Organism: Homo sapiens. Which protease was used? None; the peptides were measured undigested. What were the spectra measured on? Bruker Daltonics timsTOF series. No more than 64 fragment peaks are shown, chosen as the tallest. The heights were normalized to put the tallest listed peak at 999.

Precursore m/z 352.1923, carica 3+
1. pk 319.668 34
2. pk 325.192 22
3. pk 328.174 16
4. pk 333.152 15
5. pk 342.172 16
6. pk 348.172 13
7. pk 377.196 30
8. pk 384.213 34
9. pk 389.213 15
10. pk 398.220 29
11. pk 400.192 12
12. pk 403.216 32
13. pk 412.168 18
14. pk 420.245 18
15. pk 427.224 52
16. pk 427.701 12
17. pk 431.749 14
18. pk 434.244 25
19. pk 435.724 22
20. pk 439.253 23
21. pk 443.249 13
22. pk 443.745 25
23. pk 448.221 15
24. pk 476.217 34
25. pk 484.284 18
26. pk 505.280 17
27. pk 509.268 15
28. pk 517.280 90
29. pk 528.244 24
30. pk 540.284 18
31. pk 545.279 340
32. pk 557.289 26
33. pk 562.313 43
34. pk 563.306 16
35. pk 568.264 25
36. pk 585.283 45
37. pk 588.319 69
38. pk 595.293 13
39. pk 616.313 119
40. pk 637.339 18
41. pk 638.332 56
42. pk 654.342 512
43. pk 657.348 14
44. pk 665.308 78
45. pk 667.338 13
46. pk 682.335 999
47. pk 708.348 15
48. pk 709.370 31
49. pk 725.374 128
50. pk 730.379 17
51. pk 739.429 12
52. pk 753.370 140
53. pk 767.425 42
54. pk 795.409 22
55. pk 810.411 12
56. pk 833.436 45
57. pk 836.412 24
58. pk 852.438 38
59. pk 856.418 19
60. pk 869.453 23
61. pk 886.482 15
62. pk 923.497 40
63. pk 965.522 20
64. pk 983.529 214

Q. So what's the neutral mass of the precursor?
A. Neutral mass = 3 × (m/z − 1.00728) = 1053.555 Da.

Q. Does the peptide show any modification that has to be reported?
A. Modifications to report: none.

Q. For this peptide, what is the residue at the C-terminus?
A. Leucine or isoleucine, L/I.

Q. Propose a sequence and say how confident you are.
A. {"APRYQHIGL": 0.98}

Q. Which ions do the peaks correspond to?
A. 325.192 b3 | 377.196 b6++ | 439.253 y4 | 443.745 y7++ | 588.319 a5 | 616.313 b5 | 725.374 a6 | 730.379 y6 | 753.370 b6 | 869.453 y7-NH3 | 886.482 y7 | 923.497 b8 | 983.529 y8

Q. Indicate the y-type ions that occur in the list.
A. y4, y6, y7 and y8.

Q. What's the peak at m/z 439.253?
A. m/z 439.253 = y4; the last 4 residues (HIGL), charge 1+.

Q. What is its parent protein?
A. Integrin alpha-M (ITGAM, P11215), residues 423 to 431.

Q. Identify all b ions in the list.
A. b3, b5, b6 and b8.